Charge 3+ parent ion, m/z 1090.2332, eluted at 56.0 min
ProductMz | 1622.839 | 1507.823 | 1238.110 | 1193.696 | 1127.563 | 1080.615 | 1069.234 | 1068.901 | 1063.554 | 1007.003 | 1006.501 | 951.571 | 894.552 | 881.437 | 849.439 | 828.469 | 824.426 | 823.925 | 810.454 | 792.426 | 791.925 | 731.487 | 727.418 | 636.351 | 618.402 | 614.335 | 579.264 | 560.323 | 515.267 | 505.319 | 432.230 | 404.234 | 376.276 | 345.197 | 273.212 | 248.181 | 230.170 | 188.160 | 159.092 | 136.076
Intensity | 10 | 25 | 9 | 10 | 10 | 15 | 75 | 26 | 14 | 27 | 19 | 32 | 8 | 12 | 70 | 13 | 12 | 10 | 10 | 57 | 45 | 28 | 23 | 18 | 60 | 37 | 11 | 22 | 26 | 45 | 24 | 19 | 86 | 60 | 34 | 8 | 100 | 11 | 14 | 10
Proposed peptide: (+229.16)-DSM(+15.99)VLTWTRPVDDGGAEIEGYILEK(+229.16), very strong
Modifications: a TMT 6/10/11-plex tag on the N-terminus, oxidation on M3 and a TMT 6/10/11-plex tag on K25; Elemental formula: C139[13C]8H232N32[15N]2O47S; Monoisotopic mass: 3267.6739 Da; Share of listed intensity explained: 69%; Bonds covered: 13 of 24; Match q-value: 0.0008; Observed mass: 3267.678 Da
Fragment ions: 376.276 is y1 | 505.319 is y2 | 618.402 is y3 | 731.487 is y4 | 894.552 is y5 | 951.571 is y6 | 1080.615 is y7 | 1193.696 is y8 | 1507.823 is y12 | 1622.839 is y13 | 345.197 is b1 | 432.230 is b2 | 579.264 is b3 | 823.925 is b12 2+ | 881.437 is b13 2+ | 515.267 is b3-CH4SO | 614.335 is b4-CH4SO | 727.418 is b5-CH4SO | 828.469 is b6-CH4SO | 404.234 is a2 | 1068.901 is precursor-CH4SO 3+ | 136.076 is Imm-Y | 159.092 is Imm-W | 230.170 is cleaved tag | 824.426 is b12 2+ 13C | 1069.234 is precursor-CH4SO 3+ 13C

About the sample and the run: Organism: Mus musculus. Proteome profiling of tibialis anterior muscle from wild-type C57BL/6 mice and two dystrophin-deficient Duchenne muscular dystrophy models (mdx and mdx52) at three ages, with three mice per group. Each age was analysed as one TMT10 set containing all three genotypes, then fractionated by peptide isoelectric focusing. Experimental condition: strain: C57BL/6 background; material: tibialis anterior muscle; health: mixed: healthy and Duchenne muscular dystrophy models; time: 80 weeks of age; multiplexed genotypes: wild type, mdx, mdx52 (3 mice each); fraction: IEF fraction 16. Proteolysis was carried out with trypsin. Precursors were fragmented using HCD; instrument: Q Exactive.